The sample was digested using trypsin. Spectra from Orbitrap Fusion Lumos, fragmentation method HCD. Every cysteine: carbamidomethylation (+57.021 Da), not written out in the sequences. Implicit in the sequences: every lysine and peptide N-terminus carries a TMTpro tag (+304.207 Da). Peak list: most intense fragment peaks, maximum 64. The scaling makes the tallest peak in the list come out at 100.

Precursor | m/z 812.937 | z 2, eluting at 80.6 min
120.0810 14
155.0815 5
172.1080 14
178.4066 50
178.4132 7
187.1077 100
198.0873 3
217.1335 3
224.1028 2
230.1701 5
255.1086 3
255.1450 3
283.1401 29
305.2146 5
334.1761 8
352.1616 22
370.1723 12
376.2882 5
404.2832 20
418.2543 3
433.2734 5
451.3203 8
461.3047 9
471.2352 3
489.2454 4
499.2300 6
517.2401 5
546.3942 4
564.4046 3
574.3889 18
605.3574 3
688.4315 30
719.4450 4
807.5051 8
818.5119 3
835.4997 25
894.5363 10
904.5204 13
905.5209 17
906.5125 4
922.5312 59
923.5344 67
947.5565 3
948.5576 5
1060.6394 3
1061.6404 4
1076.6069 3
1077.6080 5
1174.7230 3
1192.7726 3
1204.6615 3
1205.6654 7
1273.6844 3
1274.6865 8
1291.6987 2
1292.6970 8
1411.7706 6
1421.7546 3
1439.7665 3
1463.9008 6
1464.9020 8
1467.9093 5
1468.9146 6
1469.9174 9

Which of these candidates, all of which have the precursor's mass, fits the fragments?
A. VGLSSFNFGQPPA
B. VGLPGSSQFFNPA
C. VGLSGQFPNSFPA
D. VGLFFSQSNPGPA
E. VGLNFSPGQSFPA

E, that is, VGLNFSPGQSFPA.

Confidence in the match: confident
Peak annotations: 120.0810 imm(F) | 155.0815 PG internal | 187.1077 y2 | 283.1401 PGQ internal | 305.2146 whole tag | 334.1761 y3 | 370.1723 SPGQ internal | 376.2882 a1 | 404.2832 b1 | 461.3047 b2 | 517.2401 PGQSF internal | 546.3942 a3 | 574.3889 b3 | 688.4315 b4 | 807.5051 a5 | 835.4997 b5 | 894.5363 a6 | 904.5204 b6-H2O | 922.5312 b6 | 923.5344 b6 isotope | 1076.6069 b8 | 1204.6615 b9 | 1273.6844 b10-H2O | 1291.6987 b10